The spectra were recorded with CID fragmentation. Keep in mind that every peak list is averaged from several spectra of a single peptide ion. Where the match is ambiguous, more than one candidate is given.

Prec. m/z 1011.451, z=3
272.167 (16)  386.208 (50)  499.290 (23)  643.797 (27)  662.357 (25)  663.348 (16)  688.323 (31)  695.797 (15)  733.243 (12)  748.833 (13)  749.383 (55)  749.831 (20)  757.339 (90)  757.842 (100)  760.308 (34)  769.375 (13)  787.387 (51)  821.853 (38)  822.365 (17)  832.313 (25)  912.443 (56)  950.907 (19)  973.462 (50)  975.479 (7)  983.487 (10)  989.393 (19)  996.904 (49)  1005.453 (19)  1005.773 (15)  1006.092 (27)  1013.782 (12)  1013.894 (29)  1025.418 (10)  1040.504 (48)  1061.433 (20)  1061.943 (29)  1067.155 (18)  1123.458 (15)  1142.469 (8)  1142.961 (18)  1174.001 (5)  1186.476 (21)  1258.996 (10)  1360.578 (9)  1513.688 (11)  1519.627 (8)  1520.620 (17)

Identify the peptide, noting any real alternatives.
YPNAEIVWC[Carbamidomethyl]QEEPMNMGAYSYINPR (prob. 99%)

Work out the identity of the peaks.
m/z 272.167: y2
m/z 386.208: y3
m/z 499.290: y4
m/z 662.357: y5
m/z 688.323: b6
m/z 748.833: y13-NH3++
m/z 749.383: y6
m/z 757.339: y13++
m/z 757.842: y13++ 13C
m/z 769.375: b7-H2O
m/z 787.387: b7
m/z 821.853: y14++
m/z 822.365: y14++ 13C
m/z 912.443: y7
m/z 973.462: b8
m/z 983.487: y8
m/z 1005.773: prec-NH3+++
m/z 1006.092: prec-NH3+++ 13C
m/z 1040.504: y9
m/z 1123.458: y18++
m/z 1513.688: y13
m/z 1519.627: b12

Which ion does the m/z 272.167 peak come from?
The signal at m/z 272.167 is annotated y2: the last 2 residues (PR), charge 1+.

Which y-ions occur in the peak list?
y2, y3, y4, y5, y6, y7, y8, y9, y13, y14 and y18.